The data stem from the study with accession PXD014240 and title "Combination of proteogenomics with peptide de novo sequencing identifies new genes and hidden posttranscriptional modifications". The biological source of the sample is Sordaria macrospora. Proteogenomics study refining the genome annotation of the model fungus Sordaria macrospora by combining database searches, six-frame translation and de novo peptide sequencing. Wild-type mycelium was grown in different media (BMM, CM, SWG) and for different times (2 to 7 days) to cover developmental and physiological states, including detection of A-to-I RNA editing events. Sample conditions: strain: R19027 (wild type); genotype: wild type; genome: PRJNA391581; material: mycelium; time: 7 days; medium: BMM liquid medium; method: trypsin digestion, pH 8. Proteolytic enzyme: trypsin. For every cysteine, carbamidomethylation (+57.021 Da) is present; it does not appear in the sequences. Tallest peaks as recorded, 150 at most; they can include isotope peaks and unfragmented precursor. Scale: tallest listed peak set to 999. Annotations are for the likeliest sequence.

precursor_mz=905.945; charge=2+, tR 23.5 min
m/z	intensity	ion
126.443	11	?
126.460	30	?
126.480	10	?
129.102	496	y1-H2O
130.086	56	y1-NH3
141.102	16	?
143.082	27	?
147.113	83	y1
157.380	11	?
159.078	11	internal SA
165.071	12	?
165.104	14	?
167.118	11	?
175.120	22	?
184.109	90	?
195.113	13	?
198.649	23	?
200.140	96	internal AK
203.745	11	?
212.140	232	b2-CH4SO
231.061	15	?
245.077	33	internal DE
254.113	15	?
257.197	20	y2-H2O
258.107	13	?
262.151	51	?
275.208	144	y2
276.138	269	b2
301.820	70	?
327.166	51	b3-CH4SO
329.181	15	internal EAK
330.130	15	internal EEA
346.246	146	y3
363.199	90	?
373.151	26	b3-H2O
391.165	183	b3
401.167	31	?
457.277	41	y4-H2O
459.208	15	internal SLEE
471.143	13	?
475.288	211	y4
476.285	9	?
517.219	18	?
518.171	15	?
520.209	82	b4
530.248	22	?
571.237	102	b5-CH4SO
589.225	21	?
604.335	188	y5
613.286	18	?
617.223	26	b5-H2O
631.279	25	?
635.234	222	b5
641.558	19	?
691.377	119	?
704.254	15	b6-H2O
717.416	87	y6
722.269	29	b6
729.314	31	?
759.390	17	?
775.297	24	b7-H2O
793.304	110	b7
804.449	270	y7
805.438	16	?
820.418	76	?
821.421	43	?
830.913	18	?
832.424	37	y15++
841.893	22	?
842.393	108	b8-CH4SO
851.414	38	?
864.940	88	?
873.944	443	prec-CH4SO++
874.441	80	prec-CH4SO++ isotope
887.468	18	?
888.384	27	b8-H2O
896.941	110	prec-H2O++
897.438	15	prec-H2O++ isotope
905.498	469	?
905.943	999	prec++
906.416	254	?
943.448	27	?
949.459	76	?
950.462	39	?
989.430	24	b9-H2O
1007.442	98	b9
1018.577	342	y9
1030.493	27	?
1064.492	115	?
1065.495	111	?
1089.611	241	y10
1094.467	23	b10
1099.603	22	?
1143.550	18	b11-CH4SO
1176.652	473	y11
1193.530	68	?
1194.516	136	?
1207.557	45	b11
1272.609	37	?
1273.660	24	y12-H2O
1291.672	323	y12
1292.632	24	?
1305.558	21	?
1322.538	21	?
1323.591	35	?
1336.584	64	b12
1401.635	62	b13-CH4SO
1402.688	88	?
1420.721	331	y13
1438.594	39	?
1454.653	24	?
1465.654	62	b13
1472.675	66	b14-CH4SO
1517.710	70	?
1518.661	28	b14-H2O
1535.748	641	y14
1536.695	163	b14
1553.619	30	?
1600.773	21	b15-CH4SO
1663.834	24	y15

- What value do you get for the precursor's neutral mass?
  It comes to 1809.875 Da, via (m/z − 1.00728) × 2.

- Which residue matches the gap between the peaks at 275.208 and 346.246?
  Subtraction gives 71.038, which matches the residue mass of alanine (A) (71.037).

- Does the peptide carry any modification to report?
  Yes, record oxidation on M1.

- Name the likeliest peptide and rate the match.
  M[Oxidation]KDEDSALTSLEEAKK
Estimated confidence: 99%

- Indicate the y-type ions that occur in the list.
  y1, y2, y3, y4, y5, y6, y7, y9, y10, y11, y12, y13, y14 and y15.

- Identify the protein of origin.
  peptidylprolyl isomerase (SMACR_06278, A0A8S9A301), residues 325 to 340.

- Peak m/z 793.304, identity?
  The peak at m/z 793.304 is b7: the first 7 residues (MKDEDSA), charge 1+.